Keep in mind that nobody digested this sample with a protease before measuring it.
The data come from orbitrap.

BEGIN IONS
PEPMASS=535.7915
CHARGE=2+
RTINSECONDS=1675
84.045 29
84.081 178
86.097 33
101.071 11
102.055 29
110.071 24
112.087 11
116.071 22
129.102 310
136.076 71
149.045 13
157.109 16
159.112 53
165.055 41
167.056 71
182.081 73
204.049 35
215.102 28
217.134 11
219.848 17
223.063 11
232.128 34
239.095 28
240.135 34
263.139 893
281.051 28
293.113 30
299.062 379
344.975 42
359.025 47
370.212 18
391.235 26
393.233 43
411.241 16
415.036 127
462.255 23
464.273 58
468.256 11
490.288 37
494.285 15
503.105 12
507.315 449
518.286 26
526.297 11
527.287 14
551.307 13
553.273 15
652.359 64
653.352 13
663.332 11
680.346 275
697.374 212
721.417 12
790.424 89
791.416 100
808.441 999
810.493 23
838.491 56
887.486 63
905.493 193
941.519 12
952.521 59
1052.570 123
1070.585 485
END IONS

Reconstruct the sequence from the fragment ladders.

The neutral mass calculated from the precursor m/z 535.7915 and charge 2+ is 1069.568 Da.

b series, N-terminal end first, starting from the mass of a proton (1.007):
b(n) 393.233: +392.226 = a stretch that the mass alone does not identify
b(n) 494.285: +101.052 = T
b(n) 551.307: +57.022 = G
b(n) 680.346: +129.039 = E
b(n) 808.441: +128.095 = K
b(n) 905.493: +97.052 = P
From the final b ion to the whole peptide (MH+ minus water): 147.07 = F

Sequence with mass gaps: <gap 392.226>TGEKPF.

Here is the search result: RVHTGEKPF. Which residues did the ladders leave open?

392.226: RVH, 392.228 by calculation
The peptide's calculated mass is 1069.567 Da.

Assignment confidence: 0.95
Peak labels: {"imm(E-H2O)": 84.045, "imm(K-NH3)": 84.081, "imm(E)": 102.055, "imm(H)": 110.071, "imm(R-NH3)": 112.087, "y2": 263.139, "y3": 391.235, "b3": 393.233, "b4": 494.285, "parent-NH3^2+": 527.287, "b5": 551.307, "b6-NH3": 663.332, "b6": 680.346, "b7-H2O": 790.424, "b7-NH3": 791.416, "b7": 808.441, "b8-H2O": 887.486, "b8": 905.493}